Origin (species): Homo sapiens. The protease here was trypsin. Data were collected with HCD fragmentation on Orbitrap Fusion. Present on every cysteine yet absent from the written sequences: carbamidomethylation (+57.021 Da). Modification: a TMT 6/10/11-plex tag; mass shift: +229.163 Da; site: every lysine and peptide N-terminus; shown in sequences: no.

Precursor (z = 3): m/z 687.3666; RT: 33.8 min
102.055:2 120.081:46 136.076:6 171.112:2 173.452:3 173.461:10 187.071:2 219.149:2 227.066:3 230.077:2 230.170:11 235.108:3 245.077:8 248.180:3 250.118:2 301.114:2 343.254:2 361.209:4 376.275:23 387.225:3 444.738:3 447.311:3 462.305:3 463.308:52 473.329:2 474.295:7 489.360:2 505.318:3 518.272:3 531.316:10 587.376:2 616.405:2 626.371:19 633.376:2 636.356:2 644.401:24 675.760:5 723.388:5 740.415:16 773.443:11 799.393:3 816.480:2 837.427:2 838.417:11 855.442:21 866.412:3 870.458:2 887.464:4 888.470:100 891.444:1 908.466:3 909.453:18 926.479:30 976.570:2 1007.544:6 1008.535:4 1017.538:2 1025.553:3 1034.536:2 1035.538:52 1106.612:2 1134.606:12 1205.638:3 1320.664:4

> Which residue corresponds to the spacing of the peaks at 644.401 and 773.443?
The gap comes to 129.042. The residue that fits is glutamate (E), residue mass 129.043.

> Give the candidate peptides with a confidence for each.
{"MIGLEDFVADNYSK": "99%"}

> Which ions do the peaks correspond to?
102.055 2 Imm-E
120.081 46 Imm-F
136.076 6 Imm-Y
171.112 2 internal IG
173.452 3 unknown
173.461 10 unknown
187.071 2 internal AD
219.149 2 unknown
227.066 3 internal ED-H2O
230.077 2 internal DN
230.170 11 tag ion
235.108 3 unknown
245.077 8 internal ED
248.180 3 unknown
250.118 2 unknown
301.114 2 internal ADN
343.254 2 unknown
361.209 4 b1
376.275 23 y1
387.225 3 unknown
444.738 3 unknown
447.311 3 unknown
462.305 3 unknown
463.308 52 y2
473.329 2 unknown
474.295 7 b2
489.360 2 unknown
505.318 3 unknown
518.272 3 unknown
531.316 10 b3
587.376 2 unknown
616.405 2 a4
626.371 19 y3
633.376 2 unknown
636.356 2 unknown
644.401 24 b4
675.760 5 unknown
723.388 5 y4-NH3
740.415 16 y4
773.443 11 b5
799.393 3 unknown
816.480 2 unknown
837.427 2 y5-H2O
838.417 11 y5-NH3
855.442 21 y5
866.412 3 unknown
870.458 2 b6-H2O
887.464 4 unknown
888.470 100 b6
891.444 1 unknown
908.466 3 y6-H2O
909.453 18 y6-NH3
926.479 30 y6
976.570 2 unknown
1007.544 6 y7-H2O
1008.535 4 unknown
1017.538 2 unknown
1025.553 3 y7
1034.536 2 unknown
1035.538 52 b7
1106.612 2 a8
1134.606 12 b8
1205.638 3 b9
1320.664 4 b10